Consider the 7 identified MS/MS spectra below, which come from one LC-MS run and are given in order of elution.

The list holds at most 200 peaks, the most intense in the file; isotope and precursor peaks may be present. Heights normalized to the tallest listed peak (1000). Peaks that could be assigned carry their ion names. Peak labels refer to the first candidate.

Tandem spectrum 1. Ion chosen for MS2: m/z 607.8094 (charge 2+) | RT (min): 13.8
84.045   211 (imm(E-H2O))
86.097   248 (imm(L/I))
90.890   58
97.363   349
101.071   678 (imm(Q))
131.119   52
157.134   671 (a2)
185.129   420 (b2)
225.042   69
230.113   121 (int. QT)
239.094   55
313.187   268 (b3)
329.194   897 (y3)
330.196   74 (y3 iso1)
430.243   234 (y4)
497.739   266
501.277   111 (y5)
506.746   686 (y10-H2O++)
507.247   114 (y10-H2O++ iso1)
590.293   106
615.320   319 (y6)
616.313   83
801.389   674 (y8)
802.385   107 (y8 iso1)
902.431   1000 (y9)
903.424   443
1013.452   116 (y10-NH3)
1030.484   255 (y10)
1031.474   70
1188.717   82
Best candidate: ALQTGENATPGR 0.99

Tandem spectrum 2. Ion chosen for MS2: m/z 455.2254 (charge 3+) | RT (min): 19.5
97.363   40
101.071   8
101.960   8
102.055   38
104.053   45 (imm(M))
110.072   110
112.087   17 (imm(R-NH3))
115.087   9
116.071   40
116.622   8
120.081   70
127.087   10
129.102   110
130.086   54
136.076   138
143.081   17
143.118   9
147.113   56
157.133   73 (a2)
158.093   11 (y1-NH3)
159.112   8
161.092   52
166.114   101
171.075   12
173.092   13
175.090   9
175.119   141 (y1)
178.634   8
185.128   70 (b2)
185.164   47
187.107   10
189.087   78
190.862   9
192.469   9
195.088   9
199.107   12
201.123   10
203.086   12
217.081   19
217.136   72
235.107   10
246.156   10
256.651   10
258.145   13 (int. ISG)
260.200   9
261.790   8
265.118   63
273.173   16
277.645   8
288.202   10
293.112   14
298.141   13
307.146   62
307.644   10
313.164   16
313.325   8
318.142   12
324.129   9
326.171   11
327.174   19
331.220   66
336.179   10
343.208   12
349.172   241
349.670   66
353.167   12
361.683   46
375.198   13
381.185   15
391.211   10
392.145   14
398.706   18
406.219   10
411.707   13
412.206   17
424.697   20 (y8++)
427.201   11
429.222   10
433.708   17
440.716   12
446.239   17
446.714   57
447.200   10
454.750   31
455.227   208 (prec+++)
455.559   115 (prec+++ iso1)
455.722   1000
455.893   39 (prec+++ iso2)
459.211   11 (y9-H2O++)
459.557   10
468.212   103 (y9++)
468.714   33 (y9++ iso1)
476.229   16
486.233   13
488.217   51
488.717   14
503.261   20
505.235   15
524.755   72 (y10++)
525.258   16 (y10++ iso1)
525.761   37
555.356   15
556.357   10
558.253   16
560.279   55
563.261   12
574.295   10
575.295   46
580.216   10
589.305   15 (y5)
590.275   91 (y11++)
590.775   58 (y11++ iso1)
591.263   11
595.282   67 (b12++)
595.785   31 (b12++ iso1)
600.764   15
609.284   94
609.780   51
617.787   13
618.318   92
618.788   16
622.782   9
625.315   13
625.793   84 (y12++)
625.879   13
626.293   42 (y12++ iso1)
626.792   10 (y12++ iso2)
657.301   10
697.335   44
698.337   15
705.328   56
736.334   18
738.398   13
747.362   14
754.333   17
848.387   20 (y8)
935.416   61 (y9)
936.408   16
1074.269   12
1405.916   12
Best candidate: IAMISGSDKGNDR 0.99

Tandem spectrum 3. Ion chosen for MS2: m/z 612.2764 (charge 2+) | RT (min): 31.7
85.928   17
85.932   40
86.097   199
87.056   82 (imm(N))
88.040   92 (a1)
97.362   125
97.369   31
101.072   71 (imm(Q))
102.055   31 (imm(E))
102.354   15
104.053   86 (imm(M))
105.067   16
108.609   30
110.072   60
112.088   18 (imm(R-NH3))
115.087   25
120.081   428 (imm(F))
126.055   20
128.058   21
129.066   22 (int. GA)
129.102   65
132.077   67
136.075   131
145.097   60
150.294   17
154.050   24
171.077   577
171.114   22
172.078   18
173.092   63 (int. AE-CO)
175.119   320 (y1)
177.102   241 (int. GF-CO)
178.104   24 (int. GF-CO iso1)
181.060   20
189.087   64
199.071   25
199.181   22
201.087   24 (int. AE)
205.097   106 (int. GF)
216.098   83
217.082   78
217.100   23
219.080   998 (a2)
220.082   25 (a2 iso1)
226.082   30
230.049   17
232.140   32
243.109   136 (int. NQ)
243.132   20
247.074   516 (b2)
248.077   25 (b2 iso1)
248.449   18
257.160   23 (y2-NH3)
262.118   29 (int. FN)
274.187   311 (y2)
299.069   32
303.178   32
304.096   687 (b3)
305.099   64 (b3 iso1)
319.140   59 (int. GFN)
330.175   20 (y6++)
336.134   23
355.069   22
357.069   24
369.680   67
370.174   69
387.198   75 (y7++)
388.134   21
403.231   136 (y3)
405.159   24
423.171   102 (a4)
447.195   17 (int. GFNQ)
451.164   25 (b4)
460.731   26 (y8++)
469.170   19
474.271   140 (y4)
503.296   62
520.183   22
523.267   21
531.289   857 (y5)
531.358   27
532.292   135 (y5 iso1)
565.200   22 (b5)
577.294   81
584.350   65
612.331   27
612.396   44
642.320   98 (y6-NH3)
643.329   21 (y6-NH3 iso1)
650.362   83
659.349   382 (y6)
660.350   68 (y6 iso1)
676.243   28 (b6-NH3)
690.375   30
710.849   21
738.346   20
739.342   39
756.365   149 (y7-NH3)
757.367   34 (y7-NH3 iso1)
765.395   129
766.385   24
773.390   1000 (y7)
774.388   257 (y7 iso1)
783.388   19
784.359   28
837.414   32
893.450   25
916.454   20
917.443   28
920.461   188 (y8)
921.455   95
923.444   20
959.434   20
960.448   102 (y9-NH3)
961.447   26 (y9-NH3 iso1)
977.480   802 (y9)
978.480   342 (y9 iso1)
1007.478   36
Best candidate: DMGFNQGAEVR 0.99

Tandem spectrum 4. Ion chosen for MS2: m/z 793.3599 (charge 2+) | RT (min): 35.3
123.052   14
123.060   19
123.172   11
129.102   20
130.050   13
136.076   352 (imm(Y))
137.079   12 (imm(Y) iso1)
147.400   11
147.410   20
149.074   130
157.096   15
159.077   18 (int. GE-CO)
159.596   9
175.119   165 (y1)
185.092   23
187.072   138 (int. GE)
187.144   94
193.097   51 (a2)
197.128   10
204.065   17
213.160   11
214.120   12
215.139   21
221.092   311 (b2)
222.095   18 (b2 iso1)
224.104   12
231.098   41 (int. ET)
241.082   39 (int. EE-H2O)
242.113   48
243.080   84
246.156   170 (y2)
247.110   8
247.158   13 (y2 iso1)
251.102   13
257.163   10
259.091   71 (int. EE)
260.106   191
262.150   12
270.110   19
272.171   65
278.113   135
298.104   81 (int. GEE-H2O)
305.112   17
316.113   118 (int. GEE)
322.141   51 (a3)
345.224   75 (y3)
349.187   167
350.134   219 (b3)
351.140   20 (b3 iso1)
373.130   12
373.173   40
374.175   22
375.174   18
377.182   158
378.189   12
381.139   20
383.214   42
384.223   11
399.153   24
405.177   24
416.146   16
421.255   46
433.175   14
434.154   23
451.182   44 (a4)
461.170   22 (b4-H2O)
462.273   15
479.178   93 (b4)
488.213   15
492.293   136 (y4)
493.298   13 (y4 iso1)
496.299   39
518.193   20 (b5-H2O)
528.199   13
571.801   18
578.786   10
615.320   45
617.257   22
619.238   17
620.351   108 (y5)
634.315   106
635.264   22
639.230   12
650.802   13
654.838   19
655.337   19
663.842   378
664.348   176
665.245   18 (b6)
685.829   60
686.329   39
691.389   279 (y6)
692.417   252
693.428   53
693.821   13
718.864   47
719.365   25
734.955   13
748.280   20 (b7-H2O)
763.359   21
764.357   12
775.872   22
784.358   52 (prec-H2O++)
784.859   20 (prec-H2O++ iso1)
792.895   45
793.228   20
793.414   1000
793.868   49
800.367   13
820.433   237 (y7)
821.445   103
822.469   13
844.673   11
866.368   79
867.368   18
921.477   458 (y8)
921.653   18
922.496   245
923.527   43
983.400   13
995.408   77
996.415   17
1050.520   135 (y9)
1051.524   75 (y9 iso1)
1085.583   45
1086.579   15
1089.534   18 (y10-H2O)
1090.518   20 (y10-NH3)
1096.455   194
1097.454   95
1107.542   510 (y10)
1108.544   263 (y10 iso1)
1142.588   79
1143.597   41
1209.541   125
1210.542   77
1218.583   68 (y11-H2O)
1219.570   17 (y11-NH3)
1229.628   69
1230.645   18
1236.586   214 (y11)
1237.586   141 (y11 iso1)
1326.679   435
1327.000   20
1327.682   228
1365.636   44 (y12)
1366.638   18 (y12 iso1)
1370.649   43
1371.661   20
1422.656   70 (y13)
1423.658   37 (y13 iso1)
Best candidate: YGEEGETEAQFVAR 0.99
Further peaks fit a co-eluting peptide: MQPSGYTEPVLHAR/2 at m/z 793.39, with 260.106 [b2], 383.214 [y3], 496.299 [y4], 692.417 [y6], 1142.588 [y10], 1229.628 [y11], 1326.679 [y12]

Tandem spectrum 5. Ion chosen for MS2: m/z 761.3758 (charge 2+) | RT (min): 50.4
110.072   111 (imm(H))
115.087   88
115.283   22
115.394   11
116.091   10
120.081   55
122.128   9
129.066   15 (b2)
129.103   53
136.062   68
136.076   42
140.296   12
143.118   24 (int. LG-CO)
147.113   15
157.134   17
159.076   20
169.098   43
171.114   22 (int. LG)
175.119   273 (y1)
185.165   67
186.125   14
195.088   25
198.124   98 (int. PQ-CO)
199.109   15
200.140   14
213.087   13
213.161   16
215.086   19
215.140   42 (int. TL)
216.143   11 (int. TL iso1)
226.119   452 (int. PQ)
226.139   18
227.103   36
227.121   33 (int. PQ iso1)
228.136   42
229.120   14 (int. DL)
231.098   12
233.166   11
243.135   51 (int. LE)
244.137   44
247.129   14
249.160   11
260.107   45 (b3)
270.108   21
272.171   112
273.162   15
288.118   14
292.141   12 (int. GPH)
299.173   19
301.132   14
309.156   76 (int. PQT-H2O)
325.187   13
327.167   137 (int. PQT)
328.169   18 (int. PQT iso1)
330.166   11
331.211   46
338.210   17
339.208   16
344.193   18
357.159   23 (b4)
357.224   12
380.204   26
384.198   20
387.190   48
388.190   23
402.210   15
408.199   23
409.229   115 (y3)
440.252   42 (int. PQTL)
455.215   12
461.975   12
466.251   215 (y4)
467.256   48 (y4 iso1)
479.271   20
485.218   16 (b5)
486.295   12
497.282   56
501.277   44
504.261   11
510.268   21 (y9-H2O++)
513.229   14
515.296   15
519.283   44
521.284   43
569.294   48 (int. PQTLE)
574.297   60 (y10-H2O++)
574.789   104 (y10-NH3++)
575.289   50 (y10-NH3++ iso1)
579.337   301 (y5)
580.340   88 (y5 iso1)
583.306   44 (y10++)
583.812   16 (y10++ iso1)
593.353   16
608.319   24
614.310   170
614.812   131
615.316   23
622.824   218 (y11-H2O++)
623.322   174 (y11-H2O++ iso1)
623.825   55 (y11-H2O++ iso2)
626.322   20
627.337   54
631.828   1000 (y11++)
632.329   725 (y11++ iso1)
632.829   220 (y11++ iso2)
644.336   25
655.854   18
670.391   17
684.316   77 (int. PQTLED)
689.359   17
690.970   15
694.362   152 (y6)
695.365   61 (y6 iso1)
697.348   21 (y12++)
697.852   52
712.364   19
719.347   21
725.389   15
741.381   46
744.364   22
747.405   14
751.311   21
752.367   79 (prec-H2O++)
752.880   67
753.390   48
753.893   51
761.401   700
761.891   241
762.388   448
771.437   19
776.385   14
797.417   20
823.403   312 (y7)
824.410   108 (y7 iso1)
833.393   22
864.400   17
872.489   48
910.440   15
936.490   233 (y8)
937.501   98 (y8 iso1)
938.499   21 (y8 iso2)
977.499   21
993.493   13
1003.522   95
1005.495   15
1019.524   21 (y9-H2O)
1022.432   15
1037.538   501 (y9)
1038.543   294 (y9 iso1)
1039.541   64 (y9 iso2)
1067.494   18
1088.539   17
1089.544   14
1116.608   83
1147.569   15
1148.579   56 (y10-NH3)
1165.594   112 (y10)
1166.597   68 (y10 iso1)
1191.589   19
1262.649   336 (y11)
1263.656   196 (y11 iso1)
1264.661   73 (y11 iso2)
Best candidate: AGMPQTLEDLGPHR 0.99

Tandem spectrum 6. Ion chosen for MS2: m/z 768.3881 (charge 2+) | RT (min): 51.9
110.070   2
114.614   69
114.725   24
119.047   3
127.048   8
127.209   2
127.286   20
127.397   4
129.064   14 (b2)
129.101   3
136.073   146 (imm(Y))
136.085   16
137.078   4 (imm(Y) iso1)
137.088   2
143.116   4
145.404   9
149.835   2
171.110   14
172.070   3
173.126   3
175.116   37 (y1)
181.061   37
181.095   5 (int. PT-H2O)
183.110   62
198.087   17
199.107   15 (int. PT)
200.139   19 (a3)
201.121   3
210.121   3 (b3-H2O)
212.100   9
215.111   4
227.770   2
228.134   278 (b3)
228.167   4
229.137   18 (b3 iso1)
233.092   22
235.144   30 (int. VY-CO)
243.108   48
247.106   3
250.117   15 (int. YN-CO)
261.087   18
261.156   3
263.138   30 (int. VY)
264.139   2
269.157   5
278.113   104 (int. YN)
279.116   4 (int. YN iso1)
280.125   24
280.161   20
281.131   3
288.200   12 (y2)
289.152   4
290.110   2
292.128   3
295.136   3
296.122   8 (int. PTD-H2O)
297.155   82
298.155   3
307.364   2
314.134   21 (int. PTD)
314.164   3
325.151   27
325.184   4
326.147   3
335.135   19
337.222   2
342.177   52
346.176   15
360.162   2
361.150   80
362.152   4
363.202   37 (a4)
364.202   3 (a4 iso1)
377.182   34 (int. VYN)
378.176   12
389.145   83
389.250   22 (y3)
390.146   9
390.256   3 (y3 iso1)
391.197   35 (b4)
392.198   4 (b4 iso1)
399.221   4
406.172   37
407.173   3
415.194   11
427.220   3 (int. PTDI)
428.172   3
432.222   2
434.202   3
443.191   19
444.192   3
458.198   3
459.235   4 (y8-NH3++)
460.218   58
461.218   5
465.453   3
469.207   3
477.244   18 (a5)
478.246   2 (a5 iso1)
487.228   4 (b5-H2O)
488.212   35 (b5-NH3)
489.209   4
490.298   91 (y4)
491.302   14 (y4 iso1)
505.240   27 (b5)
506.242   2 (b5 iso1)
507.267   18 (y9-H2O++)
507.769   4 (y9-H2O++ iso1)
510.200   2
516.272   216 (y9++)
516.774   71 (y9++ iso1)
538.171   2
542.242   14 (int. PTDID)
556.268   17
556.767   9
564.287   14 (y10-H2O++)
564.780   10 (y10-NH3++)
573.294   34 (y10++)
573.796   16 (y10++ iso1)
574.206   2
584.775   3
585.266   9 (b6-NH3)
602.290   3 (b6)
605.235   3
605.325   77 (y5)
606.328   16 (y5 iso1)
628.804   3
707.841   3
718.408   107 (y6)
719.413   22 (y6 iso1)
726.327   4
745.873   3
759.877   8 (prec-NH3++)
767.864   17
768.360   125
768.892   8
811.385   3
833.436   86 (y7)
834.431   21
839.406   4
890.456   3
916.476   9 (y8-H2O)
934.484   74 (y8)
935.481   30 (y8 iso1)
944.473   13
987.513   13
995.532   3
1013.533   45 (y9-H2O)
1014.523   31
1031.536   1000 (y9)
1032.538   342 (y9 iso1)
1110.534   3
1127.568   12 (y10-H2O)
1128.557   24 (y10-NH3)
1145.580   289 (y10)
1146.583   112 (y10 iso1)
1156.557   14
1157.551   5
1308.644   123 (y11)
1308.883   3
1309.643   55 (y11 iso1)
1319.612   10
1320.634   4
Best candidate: GAVYNPTDIDTTIR 0.99

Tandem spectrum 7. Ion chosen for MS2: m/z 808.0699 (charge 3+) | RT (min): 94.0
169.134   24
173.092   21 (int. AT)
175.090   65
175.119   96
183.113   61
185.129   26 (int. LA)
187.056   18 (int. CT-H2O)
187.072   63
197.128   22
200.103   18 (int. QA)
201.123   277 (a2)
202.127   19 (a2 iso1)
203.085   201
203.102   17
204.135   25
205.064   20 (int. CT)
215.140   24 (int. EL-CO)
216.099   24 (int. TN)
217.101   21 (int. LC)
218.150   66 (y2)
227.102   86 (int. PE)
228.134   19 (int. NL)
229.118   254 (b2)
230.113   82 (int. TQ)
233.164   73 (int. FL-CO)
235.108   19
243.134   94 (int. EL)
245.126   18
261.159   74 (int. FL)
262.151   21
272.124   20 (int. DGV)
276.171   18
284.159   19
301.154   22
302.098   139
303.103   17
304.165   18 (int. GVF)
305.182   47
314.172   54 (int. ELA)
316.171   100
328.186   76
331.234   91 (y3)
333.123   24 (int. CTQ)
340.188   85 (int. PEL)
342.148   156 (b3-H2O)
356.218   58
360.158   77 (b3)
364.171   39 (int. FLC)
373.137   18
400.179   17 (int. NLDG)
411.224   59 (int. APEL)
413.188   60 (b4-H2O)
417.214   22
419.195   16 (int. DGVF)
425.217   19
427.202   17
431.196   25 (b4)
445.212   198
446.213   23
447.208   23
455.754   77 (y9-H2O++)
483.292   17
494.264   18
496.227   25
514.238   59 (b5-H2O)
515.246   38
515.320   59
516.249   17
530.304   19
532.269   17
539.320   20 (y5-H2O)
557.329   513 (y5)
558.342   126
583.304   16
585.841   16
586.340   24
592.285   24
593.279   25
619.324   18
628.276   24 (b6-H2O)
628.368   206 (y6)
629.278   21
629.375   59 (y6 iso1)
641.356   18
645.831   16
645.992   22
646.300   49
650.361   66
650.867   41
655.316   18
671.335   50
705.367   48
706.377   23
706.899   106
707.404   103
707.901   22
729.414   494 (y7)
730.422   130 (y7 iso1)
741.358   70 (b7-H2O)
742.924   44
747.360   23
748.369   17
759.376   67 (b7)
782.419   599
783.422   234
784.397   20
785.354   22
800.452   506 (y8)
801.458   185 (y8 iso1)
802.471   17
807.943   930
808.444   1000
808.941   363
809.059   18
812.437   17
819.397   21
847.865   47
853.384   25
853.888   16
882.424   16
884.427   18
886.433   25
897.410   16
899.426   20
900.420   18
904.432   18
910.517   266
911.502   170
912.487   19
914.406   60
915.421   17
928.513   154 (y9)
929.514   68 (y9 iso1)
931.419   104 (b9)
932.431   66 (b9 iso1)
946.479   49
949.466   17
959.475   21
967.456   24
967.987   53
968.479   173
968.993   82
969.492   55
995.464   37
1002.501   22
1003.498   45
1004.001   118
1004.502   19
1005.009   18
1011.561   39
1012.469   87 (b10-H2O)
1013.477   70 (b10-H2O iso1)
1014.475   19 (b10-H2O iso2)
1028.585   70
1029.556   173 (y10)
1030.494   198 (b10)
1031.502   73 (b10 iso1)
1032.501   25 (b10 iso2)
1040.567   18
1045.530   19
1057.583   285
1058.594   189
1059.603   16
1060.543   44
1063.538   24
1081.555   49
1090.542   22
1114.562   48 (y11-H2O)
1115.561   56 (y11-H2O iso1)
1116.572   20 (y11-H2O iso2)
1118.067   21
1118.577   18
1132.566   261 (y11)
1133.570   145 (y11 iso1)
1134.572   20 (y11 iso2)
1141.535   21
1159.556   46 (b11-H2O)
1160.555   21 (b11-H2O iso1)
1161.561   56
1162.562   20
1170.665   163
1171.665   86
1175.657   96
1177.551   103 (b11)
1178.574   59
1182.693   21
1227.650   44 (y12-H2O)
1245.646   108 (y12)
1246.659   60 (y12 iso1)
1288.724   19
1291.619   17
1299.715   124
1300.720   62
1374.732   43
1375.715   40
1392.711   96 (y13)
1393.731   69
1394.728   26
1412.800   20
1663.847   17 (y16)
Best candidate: EVMATNLDGVFLCTQATAPELAK 0.90
Further peaks fit a co-eluting peptide: MALELFKPFIYSR/2 at m/z 807.94, with 175.119 [y1], 203.085 [b2], 262.151 [y2], 316.171 [b3], 425.217 [y3], 445.212 [b4], 705.367 [b6], 782.419 [y6], 910.517 [y7], 1057.583 [y8], 1170.665 [y9], 1299.715 [y10], 1412.800 [y11]

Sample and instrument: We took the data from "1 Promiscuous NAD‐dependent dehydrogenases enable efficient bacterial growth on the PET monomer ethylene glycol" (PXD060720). The sample analysed here came from Paracoccus denitrificans SD1. Experimental condition: material: cells. The proteins had been digested by trypsin. Data were collected with HCD fragmentation on Orbitrap Exploris 480.